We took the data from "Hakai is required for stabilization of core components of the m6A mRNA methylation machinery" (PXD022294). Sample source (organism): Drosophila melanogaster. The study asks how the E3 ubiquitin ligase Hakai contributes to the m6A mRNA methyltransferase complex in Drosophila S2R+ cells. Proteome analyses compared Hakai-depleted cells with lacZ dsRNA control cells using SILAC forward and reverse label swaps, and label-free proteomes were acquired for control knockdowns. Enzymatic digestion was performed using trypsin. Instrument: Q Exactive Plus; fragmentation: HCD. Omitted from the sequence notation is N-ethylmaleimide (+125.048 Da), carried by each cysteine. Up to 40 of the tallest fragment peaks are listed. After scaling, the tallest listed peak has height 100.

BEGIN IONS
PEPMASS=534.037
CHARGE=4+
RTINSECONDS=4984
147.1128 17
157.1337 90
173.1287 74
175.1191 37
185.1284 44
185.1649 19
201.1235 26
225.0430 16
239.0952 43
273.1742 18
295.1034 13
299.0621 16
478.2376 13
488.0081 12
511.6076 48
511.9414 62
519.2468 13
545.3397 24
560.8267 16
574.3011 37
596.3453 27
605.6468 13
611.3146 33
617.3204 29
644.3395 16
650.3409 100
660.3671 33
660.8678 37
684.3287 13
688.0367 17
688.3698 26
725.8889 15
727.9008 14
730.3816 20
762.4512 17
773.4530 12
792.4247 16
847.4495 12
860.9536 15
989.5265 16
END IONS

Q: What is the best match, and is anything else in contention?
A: ALVEHEHSKLSEIDERLK
Assignment confidence: 99%

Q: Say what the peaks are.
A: 147.1128 is y1 | 545.3397 is y4 | 273.1742 is y4++ | 660.3671 is y5 | 773.4530 is y6 | 989.5265 is y8 | 727.9008 is y12++ | 792.4247 is y13++ | 860.9536 is y14++ | 574.3011 is y14+++ | 617.3204 is y15+++ | 650.3409 is y16+++ | 488.0081 is y16++++ | 688.0367 is y17+++ | 185.1284 is b2 | 157.1337 is a2 | 173.1287 is int. LS-CO | 201.1235 is int. LS | 688.3698 is y17+++ isotope